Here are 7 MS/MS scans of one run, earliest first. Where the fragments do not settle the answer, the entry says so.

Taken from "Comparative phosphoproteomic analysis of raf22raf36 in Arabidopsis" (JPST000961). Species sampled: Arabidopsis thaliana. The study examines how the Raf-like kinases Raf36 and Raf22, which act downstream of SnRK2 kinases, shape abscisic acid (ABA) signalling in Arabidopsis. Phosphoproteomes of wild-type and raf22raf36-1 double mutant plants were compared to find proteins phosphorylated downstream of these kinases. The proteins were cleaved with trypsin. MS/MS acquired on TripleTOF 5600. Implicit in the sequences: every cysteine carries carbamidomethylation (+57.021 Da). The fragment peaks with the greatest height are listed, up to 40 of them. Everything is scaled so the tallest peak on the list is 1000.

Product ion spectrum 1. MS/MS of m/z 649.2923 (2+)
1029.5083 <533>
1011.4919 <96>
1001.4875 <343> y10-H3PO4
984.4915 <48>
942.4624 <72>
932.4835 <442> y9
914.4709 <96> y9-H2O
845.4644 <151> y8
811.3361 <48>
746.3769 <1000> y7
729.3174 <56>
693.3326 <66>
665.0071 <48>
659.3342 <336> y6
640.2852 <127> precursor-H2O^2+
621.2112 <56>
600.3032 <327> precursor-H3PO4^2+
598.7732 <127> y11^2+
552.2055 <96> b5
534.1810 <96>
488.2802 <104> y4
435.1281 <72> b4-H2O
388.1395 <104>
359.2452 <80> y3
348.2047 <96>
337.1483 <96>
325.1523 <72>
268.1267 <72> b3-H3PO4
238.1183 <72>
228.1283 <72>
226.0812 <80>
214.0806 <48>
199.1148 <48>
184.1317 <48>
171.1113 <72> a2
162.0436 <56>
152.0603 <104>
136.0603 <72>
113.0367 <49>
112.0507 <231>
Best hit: TPS[+79.9663]SVSGNELAR 0.50 or TPSS[+79.9663]VSGNELAR 0.30 or T[+79.9663]PSSVSGNELAR 0.15

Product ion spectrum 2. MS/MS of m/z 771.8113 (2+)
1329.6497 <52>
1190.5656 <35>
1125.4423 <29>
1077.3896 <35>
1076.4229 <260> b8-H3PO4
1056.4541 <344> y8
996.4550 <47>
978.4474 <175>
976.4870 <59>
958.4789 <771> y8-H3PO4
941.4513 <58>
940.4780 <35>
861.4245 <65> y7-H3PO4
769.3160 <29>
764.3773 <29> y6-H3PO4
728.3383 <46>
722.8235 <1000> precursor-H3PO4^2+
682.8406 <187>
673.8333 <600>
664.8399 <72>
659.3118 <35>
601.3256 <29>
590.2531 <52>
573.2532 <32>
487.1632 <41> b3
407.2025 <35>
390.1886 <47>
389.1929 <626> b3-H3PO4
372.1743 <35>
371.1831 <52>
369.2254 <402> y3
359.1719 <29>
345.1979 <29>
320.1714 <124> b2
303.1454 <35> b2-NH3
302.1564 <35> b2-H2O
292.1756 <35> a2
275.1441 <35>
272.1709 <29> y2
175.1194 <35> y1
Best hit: RYS[+79.9663]PPYYS[+79.9663]PPR 0.99

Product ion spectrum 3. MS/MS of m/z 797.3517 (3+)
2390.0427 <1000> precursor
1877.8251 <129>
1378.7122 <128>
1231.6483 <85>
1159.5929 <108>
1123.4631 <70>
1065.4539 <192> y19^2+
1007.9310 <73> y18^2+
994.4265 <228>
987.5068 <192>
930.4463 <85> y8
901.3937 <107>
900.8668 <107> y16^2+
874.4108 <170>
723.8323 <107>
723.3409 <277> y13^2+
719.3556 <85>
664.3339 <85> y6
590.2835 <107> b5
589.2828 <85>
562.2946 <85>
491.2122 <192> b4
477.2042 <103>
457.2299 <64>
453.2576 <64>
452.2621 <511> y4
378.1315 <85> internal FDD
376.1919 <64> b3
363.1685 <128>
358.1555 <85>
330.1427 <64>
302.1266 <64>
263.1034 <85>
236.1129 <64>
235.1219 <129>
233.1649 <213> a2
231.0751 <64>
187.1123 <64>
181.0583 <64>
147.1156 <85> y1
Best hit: LFDDVSTS[+79.9663]PPASYHEPDPHAK 0.65 or LFDDVS[+79.9663]TSPPASYHEPDPHAK 0.10 or LFDDVST[+79.9663]SPPASYHEPDPHAK 0.05 or LFDDVSTSPPASY[+79.9663]HEPDPHAK 0.05

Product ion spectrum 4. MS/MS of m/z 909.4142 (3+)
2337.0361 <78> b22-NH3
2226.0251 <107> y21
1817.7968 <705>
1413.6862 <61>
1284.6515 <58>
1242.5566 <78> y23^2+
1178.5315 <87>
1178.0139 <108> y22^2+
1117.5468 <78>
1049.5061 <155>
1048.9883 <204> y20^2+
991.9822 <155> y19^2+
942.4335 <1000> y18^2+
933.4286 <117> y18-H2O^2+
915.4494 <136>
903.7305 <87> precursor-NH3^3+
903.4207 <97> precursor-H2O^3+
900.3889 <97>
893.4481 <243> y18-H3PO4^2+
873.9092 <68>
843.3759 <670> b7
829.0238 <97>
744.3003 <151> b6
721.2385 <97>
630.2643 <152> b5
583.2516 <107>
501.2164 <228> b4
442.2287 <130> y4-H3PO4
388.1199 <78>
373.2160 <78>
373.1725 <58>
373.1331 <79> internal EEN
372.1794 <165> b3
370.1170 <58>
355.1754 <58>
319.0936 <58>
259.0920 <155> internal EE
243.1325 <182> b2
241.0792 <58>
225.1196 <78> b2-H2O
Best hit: [+42.0106]-SIEEENVPTTVDSGAADTTVKS[+79.9663]PEK 0.85

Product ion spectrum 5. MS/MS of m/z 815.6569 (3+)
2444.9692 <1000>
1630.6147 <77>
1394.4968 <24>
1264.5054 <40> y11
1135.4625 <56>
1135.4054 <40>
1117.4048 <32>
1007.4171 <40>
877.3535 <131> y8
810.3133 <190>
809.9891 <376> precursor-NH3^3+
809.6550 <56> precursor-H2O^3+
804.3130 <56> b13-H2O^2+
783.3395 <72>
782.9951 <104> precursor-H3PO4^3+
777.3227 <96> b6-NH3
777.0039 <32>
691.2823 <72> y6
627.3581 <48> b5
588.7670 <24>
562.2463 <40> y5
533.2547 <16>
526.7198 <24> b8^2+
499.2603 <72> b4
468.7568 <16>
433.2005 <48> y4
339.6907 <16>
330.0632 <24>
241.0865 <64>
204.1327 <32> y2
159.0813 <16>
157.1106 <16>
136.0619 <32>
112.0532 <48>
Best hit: QRVDKS[+79.9663]EEEEEEGEEENDGK 0.90
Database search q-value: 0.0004

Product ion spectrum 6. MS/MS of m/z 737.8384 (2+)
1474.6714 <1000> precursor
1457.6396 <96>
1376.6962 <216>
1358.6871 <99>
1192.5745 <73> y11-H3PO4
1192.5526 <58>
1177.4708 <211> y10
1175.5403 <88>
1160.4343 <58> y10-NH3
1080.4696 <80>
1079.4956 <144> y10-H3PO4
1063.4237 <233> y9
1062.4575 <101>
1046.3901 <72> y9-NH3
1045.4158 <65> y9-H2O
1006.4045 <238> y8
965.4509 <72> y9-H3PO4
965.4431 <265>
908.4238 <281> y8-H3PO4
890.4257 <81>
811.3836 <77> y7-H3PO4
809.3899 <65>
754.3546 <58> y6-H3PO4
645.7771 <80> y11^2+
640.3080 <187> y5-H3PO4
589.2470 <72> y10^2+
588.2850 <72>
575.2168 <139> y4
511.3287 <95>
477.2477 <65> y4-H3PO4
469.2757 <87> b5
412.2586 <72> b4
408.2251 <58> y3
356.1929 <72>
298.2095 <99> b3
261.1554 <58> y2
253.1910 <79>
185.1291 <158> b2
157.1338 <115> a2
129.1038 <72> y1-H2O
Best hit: ALLNGPGNYS[+79.9663]FNK 0.99
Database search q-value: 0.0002

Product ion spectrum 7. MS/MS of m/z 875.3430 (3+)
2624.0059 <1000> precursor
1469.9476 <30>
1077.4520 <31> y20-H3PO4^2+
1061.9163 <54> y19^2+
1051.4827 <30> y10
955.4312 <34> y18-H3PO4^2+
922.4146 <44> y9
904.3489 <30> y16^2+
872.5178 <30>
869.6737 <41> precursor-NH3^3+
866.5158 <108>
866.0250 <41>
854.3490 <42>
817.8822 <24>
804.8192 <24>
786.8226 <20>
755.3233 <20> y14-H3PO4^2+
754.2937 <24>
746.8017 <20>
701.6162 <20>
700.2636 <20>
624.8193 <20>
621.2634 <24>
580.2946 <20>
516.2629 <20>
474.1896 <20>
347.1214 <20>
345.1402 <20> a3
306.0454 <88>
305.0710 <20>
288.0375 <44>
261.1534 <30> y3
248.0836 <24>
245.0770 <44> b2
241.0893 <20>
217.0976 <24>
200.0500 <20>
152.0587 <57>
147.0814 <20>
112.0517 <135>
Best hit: DEQEDTVAEHS[+79.9663]DHEENVTAM[+15.9949]GGK 0.85
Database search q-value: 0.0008